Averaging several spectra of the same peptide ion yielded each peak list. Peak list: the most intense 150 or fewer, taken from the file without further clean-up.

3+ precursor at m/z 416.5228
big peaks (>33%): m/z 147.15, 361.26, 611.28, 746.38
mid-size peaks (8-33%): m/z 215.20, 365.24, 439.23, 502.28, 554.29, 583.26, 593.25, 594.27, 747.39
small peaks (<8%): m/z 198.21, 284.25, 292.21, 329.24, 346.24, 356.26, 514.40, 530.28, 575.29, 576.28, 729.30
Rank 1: DEHGDGYLVDK
Confidence: 99%
Modified residues: none; Chemical formula: C53H78N14O21; Cleavages seen: 6 of 10; Order taken from the database: D1-E2, H3-G4, Y7-L8, V9-D10
Fragment ions: y1 147.15; y3 361.26; b6 611.28; b5 554.29; b6-H2O 593.25; a6 583.26; b4 439.23; y9^2+ 502.28

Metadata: The sample was taken from Zea mays. Peptides were fragmented with HCD. Fragment masses are of low resolution, good to about 0.5 m/z.